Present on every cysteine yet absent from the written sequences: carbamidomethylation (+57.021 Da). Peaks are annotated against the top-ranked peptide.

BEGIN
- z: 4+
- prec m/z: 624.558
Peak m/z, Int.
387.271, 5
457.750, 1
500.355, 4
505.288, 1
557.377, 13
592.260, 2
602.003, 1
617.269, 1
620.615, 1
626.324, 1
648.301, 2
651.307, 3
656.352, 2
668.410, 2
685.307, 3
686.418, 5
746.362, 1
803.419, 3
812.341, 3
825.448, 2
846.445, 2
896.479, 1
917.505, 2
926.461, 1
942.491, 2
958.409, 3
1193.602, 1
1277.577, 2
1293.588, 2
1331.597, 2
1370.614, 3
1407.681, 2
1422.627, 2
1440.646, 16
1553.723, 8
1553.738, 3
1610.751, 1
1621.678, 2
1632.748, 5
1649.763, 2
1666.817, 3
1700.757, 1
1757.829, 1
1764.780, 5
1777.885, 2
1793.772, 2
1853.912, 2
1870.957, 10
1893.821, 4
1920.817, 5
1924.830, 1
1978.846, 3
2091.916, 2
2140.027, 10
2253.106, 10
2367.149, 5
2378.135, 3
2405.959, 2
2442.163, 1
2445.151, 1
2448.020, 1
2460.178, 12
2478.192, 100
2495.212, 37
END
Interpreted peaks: y3 387.271 | y4 500.355 | y5 557.377 | y6 686.418 | y7 846.445 | y11++ 685.307 | y12 1440.646 | y13 1553.738 | y14 1666.817 | y18 2140.027 | y19 2253.106 | y20 2367.149 | b8 942.491 | b11 1293.588 | b14 1649.763 | y6-H2O 668.410 | y12-H2O 1422.627 | b14-NH3 1632.748 | b16-H2O 1920.817 | b17-NH3 1978.846 | b18-NH3 2091.916 | p 2495.212
Sequence: QNLSKEELIAELQDCEGLIVR plus a calcium ion in place of two protons (+37.947 Da), site not determined (prob. 90%)
From protein: D-3-phosphoglycerate dehydrogenase (PHGDH, O43175); Residues: 34-54

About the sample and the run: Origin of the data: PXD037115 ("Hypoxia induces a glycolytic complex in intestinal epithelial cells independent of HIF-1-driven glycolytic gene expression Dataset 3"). The sample under study is from Homo sapiens. Digestion was done with trypsin. The instrument in this experiment was Q Exactive. Charge deconvolution was applied to those fragments whose charge was readable.